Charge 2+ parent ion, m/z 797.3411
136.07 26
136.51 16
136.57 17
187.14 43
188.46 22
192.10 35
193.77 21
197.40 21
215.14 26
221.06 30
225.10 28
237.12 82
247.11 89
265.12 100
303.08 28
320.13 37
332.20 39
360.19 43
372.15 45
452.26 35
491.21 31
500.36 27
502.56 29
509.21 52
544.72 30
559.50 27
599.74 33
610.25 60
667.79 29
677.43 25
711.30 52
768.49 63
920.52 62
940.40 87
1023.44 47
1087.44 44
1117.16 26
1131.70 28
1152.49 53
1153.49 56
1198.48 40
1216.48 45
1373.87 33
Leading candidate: YTIEM(ox)TQTTHSHE - 0.99
Mods: oxidation on M5 | Bonds covered: 8 of 12 | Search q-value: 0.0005 | From protein: Heavy metal translocating P-type ATPase (Fjoh_3074, A5FFC0) | Protein positions: 63-75 | Protein's organism: Flavobacterium johnsoniae | Specificity: one end was not made by the enzyme | Order not shown by the fragments: Y1-T2, T6-Q7, S11-E13
Peak identities: {"372.15": "y3", "509.21": "y4", "610.25": "y5", "711.30": "y6", "940.40": "y8", "1087.44": "y9", "1216.48": "y10", "265.12": "b2", "1023.44": "y9-CH4SO", "1152.49": "y10-CH4SO", "1198.48": "y10-H2O", "599.74": "y10-H2O^2", "247.11": "b2-H2O", "360.19": "b3-H2O", "237.12": "a2", "187.14": "internal TI-CO", "215.14": "internal TI", "225.10": "internal HS", "136.07": "immonium Y", "1153.49": "y10-CH4SO 13C"}

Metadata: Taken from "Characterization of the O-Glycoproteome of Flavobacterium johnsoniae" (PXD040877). The sample analysed here came from Flavobacterium johnsoniae UW101. Recorded for this sample: strain: UW101; material: soluble fraction; extract: SDS-PAGE gel bands, trypsin digest. Peptides were produced with trypsin as the protease. The data come from Orbitrap Fusion Lumos.